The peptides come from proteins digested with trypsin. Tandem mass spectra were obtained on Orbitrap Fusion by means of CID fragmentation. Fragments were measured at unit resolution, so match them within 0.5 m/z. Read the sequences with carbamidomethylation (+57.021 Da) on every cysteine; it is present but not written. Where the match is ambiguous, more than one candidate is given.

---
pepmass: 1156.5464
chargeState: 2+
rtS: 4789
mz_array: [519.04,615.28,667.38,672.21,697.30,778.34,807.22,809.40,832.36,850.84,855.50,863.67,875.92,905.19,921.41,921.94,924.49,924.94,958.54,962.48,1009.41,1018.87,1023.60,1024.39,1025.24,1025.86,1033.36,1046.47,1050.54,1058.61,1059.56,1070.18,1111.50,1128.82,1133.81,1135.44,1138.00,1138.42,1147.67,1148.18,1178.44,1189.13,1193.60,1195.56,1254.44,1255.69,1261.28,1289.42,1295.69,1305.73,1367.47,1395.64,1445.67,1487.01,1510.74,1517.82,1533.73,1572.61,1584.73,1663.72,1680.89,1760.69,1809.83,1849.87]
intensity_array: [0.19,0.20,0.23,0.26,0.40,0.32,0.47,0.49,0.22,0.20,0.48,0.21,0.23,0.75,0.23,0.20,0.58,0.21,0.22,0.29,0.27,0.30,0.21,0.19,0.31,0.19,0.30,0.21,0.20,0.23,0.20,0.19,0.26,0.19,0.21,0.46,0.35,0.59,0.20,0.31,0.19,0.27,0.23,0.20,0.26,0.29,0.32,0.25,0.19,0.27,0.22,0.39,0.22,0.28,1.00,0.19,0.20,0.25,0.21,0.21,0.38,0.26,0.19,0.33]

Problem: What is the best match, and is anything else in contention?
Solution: ICDNEGIDTTGLVEKDEYIK
Certainty: near certain, 99%

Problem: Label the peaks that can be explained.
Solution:
ion	m/z
b5-NH3	615.28
y5	667.38
b6-NH3	672.21
y7	924.49
y17 2+	962.48
y8	1023.60
prec-H2O 2+	1147.67
y10	1193.60
y12	1395.64
y13	1510.74
b14	1517.82
y15	1680.89
b16	1760.69
y16	1809.83